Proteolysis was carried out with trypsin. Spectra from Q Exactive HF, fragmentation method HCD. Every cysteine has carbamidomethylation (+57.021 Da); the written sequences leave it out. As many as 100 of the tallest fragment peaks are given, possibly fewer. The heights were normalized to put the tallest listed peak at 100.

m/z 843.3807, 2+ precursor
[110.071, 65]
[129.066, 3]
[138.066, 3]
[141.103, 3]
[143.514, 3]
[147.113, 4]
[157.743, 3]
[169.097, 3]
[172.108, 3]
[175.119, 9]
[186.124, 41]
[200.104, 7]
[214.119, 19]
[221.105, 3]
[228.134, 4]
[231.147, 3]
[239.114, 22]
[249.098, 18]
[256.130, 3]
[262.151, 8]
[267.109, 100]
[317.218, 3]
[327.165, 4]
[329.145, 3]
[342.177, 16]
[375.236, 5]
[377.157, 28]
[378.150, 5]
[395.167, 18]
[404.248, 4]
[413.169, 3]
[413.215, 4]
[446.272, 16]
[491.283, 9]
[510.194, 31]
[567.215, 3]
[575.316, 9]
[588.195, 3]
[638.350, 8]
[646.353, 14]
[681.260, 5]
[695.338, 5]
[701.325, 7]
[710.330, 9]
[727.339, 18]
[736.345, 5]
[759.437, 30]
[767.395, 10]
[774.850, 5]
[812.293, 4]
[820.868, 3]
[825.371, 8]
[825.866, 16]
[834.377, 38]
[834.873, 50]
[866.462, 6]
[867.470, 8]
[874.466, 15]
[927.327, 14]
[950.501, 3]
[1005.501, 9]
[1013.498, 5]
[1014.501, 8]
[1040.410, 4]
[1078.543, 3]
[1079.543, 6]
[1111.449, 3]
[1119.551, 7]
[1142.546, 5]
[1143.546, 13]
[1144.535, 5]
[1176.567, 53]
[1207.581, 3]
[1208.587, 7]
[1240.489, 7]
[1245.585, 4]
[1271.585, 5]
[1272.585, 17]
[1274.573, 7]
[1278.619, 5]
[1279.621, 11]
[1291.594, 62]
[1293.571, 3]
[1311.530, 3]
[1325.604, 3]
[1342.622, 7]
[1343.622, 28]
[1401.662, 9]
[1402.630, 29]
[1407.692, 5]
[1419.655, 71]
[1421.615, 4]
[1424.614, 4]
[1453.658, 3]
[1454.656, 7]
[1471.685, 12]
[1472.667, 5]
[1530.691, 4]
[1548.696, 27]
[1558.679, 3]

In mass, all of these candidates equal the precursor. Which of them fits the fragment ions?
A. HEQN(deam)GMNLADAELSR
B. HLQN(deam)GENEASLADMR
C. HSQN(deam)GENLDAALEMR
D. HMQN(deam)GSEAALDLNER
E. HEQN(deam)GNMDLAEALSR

Candidate E.

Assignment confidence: firm, 99%
Annotated peaks:
y1	175.119
y2	262.151
y3	375.236
y4	446.272
y5	575.316
y6	646.353
y7	759.437
y8	874.466
y9	1005.501
y10	1119.551
y11	1176.567
y12	1291.594
y13	1419.655
y13++	710.330
y14	1548.696
y14++	774.850
b2	267.109
b3	395.167
b4	510.194
b5	567.215
b6	681.260
b7	812.293
b8	927.327
b9	1040.410
b10	1111.449
b11	1240.489
b12	1311.530
b13	1424.614
y12-NH3	1274.573
y13-NH3	1402.630
y13-H2O++	701.325
y14-H2O	1530.691
b2-H2O	249.098
b3-H2O	377.157
a2	239.114
p-H2O++	834.377
p-NH3++	834.873
H immonium	110.071